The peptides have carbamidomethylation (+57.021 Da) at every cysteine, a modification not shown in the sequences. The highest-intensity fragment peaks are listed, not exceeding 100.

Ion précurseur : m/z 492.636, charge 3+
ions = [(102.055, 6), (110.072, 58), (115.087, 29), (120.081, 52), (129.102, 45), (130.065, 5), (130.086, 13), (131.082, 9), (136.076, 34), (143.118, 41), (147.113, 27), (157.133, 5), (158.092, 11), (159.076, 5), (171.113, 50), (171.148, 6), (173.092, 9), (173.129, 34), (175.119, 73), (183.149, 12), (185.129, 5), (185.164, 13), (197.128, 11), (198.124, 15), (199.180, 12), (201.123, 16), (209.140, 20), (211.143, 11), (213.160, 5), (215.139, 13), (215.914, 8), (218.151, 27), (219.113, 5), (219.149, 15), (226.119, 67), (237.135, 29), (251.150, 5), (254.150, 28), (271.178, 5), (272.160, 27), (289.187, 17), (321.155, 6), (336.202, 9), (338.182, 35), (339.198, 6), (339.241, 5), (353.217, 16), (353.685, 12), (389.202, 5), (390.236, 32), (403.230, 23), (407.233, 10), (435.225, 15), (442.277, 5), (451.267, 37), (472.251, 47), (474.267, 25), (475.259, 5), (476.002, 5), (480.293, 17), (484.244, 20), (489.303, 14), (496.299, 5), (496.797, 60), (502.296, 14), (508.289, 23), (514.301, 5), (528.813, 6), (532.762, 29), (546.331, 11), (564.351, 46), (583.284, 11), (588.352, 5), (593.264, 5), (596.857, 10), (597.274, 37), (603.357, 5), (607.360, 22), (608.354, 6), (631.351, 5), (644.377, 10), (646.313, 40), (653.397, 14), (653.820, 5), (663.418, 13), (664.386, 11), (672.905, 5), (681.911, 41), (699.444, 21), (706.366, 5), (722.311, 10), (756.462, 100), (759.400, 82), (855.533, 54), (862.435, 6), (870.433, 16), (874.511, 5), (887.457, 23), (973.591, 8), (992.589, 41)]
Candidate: LGLTVHVGPIVTAAK (99%)
Explained intensity: 41% | Protein: 4-hydroxy-3-methylbut-2-enyl diphosphate reductase (ispH, Q0RQT2) | Protein's organism: Frankia alni | Neutral mass: 1474.886 Da | Order not shown by the fragments: none
Interpreted peaks: 110.072 -> imm. H; 129.102 -> y1-H2O; 130.086 -> y1-NH3; 143.118 -> a2; 147.113 -> y1; 171.113 -> b2; 201.123 -> y2-NH3; 218.151 -> y2; 254.150 -> internal-VGP; 271.178 -> y3-H2O; 272.160 -> y3-NH3; 289.187 -> y3; 336.202 -> internal-VHV; 338.182 -> internal-TVH; 390.236 -> y4; 451.267 -> internal-LTVH; 489.303 -> y5; 496.797 -> y10++; 546.331 -> y11++; 596.857 -> y12++; 603.357 -> b6-H2O; 653.397 -> y13++; 672.905 -> y14-H2O++; 681.911 -> y14++; 699.444 -> y7; 756.462 -> y8; 855.533 -> y9; 874.511 -> b9; 992.589 -> y10

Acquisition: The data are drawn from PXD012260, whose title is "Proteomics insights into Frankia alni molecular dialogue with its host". The sample was obtained from Frankia alni ACN14a. The sample was digested using trypsin. These spectra were measured on Q Exactive.